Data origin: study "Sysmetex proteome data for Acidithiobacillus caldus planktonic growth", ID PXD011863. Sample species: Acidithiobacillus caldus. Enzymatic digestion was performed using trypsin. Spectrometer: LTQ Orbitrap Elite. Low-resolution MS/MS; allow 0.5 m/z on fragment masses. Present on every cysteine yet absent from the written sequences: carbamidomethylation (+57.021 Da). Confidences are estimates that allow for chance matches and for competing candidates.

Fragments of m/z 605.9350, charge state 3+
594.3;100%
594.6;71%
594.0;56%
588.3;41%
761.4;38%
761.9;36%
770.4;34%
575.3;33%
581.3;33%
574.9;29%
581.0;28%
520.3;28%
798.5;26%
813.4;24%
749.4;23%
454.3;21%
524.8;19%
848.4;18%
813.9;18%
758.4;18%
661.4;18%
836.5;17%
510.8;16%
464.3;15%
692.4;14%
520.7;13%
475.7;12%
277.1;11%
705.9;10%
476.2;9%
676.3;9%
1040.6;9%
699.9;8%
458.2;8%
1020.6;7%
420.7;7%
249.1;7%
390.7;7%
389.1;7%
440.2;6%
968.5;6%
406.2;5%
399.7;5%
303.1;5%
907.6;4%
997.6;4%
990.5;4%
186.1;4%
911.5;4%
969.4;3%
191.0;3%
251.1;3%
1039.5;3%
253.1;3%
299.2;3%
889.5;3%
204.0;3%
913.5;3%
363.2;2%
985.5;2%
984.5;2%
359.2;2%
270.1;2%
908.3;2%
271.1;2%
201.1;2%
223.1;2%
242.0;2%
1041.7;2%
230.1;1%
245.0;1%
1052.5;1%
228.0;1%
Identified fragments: y2 +DG (191.0) | y4 +NT (406.2) | y6 +NR (676.3) | y8 +AT (848.4) | y14^2 (770.4) | b2 +FE (277.1) | b8 (968.5) | b9 +A (1039.5) | b9^2 (520.3) | b12^2 +TNR (705.9) | b14^2 +NT (813.4) | y14-H2O^2 (761.4) | b8-H2O^2 (475.7) | a2 (249.1) | b8 isotope (969.4)
Interpretation: FESNFNTQATNRNTDG
Est. probability: 0.85
Could also be: none close
Mods: none
Elemental formula: C74H110N24O30
Mass error: +0.7 ppm
Explained intensity: 21%
Bonds covered: 6 of 15
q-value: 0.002
From protein: Lysozyme C (LYZ, P00698)
Position in protein: 52-67
Species: Gallus gallus
Precursor neutral mass: 1814.783 Da
Cleavage: one end was not made by the enzyme